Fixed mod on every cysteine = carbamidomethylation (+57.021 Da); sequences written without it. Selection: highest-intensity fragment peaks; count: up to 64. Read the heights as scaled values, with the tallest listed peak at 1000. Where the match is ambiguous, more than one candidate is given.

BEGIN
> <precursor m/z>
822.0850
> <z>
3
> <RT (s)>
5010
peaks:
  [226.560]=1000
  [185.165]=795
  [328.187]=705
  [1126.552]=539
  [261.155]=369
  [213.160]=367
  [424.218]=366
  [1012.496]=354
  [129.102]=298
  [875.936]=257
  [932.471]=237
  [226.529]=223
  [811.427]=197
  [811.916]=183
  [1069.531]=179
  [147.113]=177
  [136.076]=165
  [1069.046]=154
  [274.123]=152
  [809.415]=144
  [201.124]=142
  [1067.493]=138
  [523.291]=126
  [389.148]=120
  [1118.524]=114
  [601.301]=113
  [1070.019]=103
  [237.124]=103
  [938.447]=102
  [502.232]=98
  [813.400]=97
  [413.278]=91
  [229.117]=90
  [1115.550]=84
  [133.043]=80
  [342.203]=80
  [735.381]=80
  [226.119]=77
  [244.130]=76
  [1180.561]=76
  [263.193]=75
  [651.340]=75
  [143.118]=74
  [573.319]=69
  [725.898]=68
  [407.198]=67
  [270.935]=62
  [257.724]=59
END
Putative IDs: {"VLDLCIEGDRLLEEGTGAVYNK": "99%"}
Molecular formula: C106H174N28O37S | Calculated monoisotopic mass: 2463.2315 Da | Share of listed intensity explained: 72% | Bond coverage: 15 of 21 | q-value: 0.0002 | Residues whose order the peaks leave open: V1-L2, G8-L11, G15-T16, G17-A18
Labelled peaks:
129.102,y1-H2O
133.043,imm. C(cam)
136.076,imm. Y
147.113,y1
185.165,a2
201.124,int. LD-CO
213.160,b2
229.117,int. LD
244.130,y2-NH3
261.155,y2
274.123,int. LC
328.187,b3
342.203,int. LDL
389.148,int. DLC
407.198,y3-NH3
424.218,y3
502.232,int. LDLC
523.291,y4
601.301,b5
651.340,y6
735.381,y7-NH3
809.415,y8
811.427,y15++
875.936,y16++
932.471,y17++
938.447,y9
1012.496,y18++
1067.493,y10
1069.046,y19++
1126.552,y20++
1180.561,y11

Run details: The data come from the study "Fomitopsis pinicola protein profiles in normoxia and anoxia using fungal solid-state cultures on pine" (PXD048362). The sample under study is from Fomitopsis pinicola. The peptides result from digestion with trypsin. Measured on Orbitrap Exploris 480.